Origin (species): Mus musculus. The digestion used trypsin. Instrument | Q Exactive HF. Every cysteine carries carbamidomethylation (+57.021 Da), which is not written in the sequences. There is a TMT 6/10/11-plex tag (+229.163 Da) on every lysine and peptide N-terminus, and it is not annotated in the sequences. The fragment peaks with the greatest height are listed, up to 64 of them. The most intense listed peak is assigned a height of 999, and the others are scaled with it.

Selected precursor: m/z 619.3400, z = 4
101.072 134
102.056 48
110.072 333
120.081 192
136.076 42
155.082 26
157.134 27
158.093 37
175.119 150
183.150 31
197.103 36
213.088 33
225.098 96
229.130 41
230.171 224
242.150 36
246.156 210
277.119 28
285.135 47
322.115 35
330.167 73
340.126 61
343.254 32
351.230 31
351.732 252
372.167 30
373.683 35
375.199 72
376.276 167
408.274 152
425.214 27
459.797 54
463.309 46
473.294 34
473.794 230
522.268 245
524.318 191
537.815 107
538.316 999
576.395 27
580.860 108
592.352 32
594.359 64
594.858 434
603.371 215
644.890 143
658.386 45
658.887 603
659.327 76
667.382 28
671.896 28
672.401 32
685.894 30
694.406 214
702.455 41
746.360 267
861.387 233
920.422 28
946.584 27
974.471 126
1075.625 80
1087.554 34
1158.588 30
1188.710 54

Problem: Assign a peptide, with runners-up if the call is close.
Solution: KDLMELQALIDSHFEAR
Assignment confidence: strong

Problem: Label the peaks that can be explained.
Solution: y1 at 175.119, y2 at 246.156, y3 at 375.199, y4 at 522.268, y5 at 659.327, y5(2+) at 330.167, y6 at 746.360, y6(2+) at 373.683, y7 at 861.387, y8 at 974.471, y9 at 1087.554, y10 at 1158.588, b2 at 702.455, b2(2+) at 351.732, b3(2+) at 408.274, b4 at 946.584, b4(2+) at 473.794, b5 at 1075.625, b5(2+) at 538.316, b6 at 1188.710, b6(2+) at 594.858, b7(2+) at 658.887, b8(2+) at 694.406, y1-NH3 at 158.093, y2-NH3 at 229.130, b8-NH3(2+) at 685.894, internal SH-CO at 197.103, internal SH at 225.098, internal LQ at 242.150, internal FE at 277.119, internal HF at 285.135, internal DSH-H2O at 322.115, internal DSH at 340.126, internal SHF at 372.167, Q immonium at 101.072, E immonium at 102.056, H immonium at 110.072, F immonium at 120.081, whole tag at 230.171

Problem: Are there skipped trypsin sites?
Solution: The enzyme failed to cut after K1, giving a count of 1.

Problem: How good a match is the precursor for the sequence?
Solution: m/z calculated: 619.3424. Resulting error: -3.9 ppm.

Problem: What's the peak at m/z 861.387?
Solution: m/z 861.387 is due to y7, that is, the last 7 residues (DSHFEAR), charge 1+.